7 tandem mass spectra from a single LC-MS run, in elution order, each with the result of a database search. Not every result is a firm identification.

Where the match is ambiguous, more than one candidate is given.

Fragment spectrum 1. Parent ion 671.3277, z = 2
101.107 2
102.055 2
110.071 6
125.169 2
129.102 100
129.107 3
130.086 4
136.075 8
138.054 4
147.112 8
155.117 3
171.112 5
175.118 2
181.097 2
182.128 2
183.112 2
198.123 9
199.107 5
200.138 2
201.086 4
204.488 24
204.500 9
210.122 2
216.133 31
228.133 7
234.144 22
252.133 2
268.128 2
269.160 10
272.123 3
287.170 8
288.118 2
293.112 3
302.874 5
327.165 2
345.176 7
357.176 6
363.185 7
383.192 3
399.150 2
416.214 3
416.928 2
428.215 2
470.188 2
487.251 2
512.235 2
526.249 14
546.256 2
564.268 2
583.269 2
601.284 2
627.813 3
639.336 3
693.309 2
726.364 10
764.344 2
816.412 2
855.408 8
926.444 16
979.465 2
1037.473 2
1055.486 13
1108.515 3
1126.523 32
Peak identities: 147.112: y1+ | 234.144: y2+ | 363.185: y3+ | 526.249: y4+ | 639.336: y5+ | 726.364: y6+ | 855.408: y7+ | 926.444: y8+ | 1055.486: y9+ | 1126.523: y10+ | 627.813: y11++ | 216.133: b2+ | 287.170: b3+ | 416.214: b4+ | 487.251: b5+ | 816.412: b8+ | 979.465: b9+ | 1108.515: b10+ | 129.102: y1-H2O+ | 130.086: y1-NH3+ | 345.176: y3-H2O+ | 1037.473: y9-H2O+ | 198.123: b2-H2O+ | 199.107: b2-NH3+ | 269.160: b3-H2O+ | 200.138: internal-KA | 201.086: internal-AE | 272.123: internal-AEA | 288.118: internal-AES | 293.112: internal-YQ[+0.9840] | 101.107: imm K | 102.055: imm E | 136.075: imm Y
First choice: SKAEAESLYQ[+0.9840]SK
Confidence: near certain, 99%
Modifications: deamidation on Q10 | Molecular formula: C57H92N14O23

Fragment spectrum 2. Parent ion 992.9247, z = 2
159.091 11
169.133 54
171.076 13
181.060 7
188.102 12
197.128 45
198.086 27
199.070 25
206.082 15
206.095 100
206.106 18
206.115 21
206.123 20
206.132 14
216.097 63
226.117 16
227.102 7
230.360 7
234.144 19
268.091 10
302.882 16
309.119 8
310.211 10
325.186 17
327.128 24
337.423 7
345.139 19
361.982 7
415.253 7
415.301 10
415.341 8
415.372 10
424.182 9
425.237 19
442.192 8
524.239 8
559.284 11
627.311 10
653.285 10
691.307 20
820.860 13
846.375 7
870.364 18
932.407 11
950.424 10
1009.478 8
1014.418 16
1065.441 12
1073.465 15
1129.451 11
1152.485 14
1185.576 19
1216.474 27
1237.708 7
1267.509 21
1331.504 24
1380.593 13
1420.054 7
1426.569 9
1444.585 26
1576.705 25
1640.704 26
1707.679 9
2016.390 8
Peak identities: 234.144: y2+ | 870.364: y6+ | 1014.418: y8+ | 1129.451: y9+ | 1216.474: y10+ | 1331.504: y11+ | 1444.585: y12+ | 1640.704: y14+ | 820.860: y14++ | 216.097: b2+ | 345.139: b3+ | 442.192: b4+ | 1426.569: y12-H2O+ | 198.086: b2-H2O+ | 199.070: b2-NH3+ | 327.128: b3-H2O+ | 424.182: b4-H2O+ | 524.239: b5-NH3+ | 188.102: a2+ | 310.211: internal-PVL | 425.237: internal-PVLD
First choice: NTEPVLDSDGSYFM[+31.9898]YSK
Confidence: very likely, 85%
Modifications: dioxidation on M14 | Molecular formula: C86H125N19O33S

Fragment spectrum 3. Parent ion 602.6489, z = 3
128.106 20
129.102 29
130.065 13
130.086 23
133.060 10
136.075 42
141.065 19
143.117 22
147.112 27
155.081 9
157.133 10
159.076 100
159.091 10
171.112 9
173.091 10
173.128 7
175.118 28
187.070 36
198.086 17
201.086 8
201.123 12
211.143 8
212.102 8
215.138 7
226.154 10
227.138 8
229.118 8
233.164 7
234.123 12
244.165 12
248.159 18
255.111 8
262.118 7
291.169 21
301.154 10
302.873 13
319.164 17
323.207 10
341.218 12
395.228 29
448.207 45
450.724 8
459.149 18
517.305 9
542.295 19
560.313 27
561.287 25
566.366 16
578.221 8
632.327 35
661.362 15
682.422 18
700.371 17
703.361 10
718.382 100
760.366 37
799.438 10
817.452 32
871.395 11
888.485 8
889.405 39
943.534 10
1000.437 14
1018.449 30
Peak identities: 175.118: y1+ | 560.313: y5+ | 661.362: y6+ | 718.382: y7+ | 817.452: y8+ | 888.485: y9+ | 319.164: b2+ | 448.207: b3+ | 561.287: b4+ | 632.327: b5+ | 703.361: b6+ | 700.371: y7-H2O+ | 799.438: y8-H2O+ | 301.154: b2-H2O+ | 128.106: a1+ | 291.169: a2+ | 136.075: imm Y
First choice: [+42.0106]-IYELAAGGTAVGTGLNTR
Confidence: very likely, 90%
Modifications: acetylation on the N-terminus | Molecular formula: C78H128N22O27

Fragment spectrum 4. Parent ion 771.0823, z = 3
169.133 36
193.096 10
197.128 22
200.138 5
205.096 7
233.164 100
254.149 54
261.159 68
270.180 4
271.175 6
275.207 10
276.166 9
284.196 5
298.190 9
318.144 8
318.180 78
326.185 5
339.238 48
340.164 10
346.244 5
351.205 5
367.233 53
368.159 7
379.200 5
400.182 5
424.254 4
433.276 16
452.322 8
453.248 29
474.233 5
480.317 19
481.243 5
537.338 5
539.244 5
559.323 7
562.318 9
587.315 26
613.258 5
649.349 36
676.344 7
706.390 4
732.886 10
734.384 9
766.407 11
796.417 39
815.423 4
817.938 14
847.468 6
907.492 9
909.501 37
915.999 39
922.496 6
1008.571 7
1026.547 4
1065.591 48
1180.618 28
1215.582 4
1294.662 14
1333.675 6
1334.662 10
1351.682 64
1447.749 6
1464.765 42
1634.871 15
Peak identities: 275.207: y2+ | 346.244: y3+ | 433.276: y4+ | 562.318: y5+ | 649.349: y6+ | 796.417: y7+ | 909.501: y8+ | 1008.571: y9+ | 1065.591: y10+ | 1180.618: y11+ | 1294.662: y12+ | 1351.682: y13+ | 676.344: y13++ | 1464.765: y14+ | 732.886: y14++ | 1634.871: y16+ | 817.938: y16++ | 915.999: y18++ | 261.159: b2+ | 318.180: b3+ | 481.243: b4+ | 734.384: b7+ | 847.468: b8+ | 1333.675: y13-H2O+ | 1334.662: y13-NH3+ | 1447.749: y14-NH3+ | 907.492: y18-NH3++ | 233.164: a2+ | 453.248: a4+ | 706.390: a7+ | 169.133: internal-PV-CO | 197.128: internal-PV | 200.138: internal-AK | 205.096: internal-FG | 254.149: internal-PVG | 270.180: internal-VGI | 284.196: internal-GII | 318.144: internal-GYP | 367.233: internal-PVGI | 368.159: internal-FGY | 400.182: internal-IGNN[+0.9840] | 480.317: internal-PVGII | 537.338: internal-PVGIIG
First choice: IFGYPVGIIGNN[+0.9840]GVLFSESAKK
Confidence: near certain, 99%
Modifications: deamidation on N12 | Molecular formula: C108H167N25O31

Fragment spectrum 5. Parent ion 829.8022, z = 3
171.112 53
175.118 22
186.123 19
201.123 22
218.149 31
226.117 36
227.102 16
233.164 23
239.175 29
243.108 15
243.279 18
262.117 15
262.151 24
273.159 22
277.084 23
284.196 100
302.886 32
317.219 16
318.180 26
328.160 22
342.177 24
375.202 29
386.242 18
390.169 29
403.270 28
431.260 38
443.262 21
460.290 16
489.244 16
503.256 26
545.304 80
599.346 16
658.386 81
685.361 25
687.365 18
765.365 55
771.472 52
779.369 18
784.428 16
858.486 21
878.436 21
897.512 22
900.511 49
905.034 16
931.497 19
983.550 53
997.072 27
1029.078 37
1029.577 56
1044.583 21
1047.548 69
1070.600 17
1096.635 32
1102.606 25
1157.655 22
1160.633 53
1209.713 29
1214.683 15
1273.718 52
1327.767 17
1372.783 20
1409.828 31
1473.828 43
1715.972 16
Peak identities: 218.149: y2+ | 317.219: y3+ | 273.159: y5++ | 658.386: y6+ | 771.472: y7+ | 386.242: y7++ | 900.511: y8+ | 1047.548: y9+ | 1160.633: y10+ | 1273.718: y11+ | 1372.783: y12+ | 1473.828: y13+ | 1715.972: y15+ | 858.486: y15++ | 1102.606: y21++ | 171.112: b2+ | 284.196: b3+ | 431.260: b4+ | 545.304: b6+ | 1214.683: b13+ | 1327.767: b14+ | 1029.078: b20++ | 201.123: y2-NH3+ | 983.550: y9-CH4SO+ | 1096.635: y10-CH4SO+ | 1209.713: y11-CH4SO+ | 1409.828: y13-CH4SO+ | 1070.600: y21-CH4SO++ | 403.270: a4+ | 243.108: internal-GGAG | 262.117: internal-FGG | 277.084: internal-M[+15.9949]E | 318.180: internal-GLF | 328.160: internal-NNV | 342.177: internal-INN | 375.202: internal-GLFG | 390.169: internal-IM[+15.9949]E | 443.262: internal-VGK[+57.0215]T | 1029.577: b20++ isotope
First choice: IGLFGGAGVGK[+57.0215]TVLIM[+15.9949]ELINNVAK
Confidence: likely, 75%

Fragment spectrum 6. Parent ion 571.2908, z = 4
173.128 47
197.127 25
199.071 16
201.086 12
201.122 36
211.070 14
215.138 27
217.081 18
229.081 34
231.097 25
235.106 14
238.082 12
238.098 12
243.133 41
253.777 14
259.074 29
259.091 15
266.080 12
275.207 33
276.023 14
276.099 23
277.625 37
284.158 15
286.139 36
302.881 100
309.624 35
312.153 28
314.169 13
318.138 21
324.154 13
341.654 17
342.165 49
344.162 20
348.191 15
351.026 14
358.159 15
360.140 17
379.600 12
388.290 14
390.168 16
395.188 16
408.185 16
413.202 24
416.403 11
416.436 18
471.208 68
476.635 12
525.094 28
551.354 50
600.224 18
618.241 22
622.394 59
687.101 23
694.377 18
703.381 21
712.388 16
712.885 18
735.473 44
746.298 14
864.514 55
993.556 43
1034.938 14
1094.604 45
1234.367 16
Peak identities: 275.207: y2+ | 388.290: y3+ | 551.354: y4+ | 622.394: y5+ | 735.473: y6+ | 864.514: y7+ | 993.556: y8+ | 1094.604: y9+ | 712.388: y12++ | 229.081: b2+ | 342.165: b3+ | 471.208: b4+ | 618.241: b5+ | 746.298: b6+ | 703.381: y12-H2O++ | 211.070: b2-H2O+ | 324.154: b3-H2O+ | 201.086: a2+ | 314.169: a3+ | 348.191: internal-LAY | 358.159: internal-DLE | 360.140: internal-TEE | 390.168: internal-LEM[+15.9949] | 712.885: y12++ isotope
First choice: [+42.0106]-ADLEM[+15.9949]QIESLTEELAYLKK
Confidence: very likely, 85%
Modifications: acetylation on the N-terminus and oxidation on M5 | Molecular formula: C100H164N22O36S

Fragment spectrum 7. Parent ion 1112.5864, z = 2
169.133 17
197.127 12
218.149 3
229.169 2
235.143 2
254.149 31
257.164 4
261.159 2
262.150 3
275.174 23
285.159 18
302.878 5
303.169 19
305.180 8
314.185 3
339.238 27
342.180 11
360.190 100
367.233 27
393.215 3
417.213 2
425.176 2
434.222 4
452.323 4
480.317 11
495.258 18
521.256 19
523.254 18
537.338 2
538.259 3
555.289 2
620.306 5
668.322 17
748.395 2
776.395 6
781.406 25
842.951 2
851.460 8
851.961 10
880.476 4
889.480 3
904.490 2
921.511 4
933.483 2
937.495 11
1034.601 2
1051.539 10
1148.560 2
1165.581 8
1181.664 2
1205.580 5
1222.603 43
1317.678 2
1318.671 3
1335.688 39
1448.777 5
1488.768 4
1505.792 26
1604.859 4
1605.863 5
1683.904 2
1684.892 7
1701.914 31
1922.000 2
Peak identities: 218.149: y2+ | 305.180: y3+ | 434.222: y4+ | 521.256: y5+ | 668.322: y6+ | 781.406: y7+ | 880.476: y8+ | 937.495: y9+ | 1051.539: y10+ | 1165.581: y11+ | 1222.603: y12+ | 1335.688: y13+ | 1448.777: y14+ | 1505.792: y15+ | 1604.859: y16+ | 1701.914: y17+ | 851.460: y17++ | 1922.000: y19+ | 303.169: b2+ | 360.190: b3+ | 523.254: b4+ | 620.306: b5+ | 776.395: b7+ | 889.480: b8+ | 1148.560: y11-NH3+ | 1205.580: y12-NH3+ | 1317.678: y13-H2O+ | 1318.671: y13-NH3+ | 1488.768: y15-NH3+ | 1683.904: y17-H2O+ | 1684.892: y17-NH3+ | 842.951: y17-NH3++ | 285.159: b2-H2O+ | 342.180: b3-H2O+ | 275.174: a2+ | 495.258: a4+ | 748.395: a7+ | 169.133: internal-PV-CO | 197.127: internal-PV | 254.149: internal-PVG | 261.159: internal-LF | 367.233: internal-PVGI | 417.213: internal-GYPV | 480.317: internal-PVGII | 537.338: internal-PVGIIG | 851.961: y17++ isotope | 1605.863: y16+ isotope
First choice: [+42.0106]-IFGYPVGIIGNNGVLFSESAK
Confidence: very likely, 85%
Modifications: acetylation on the N-terminus | Molecular formula: C104H158N24O30

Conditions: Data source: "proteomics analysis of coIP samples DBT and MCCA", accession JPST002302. The sample under study is from Mus musculus. Protease for the digest: trypsin. Acquired on Q Exactive with HCD.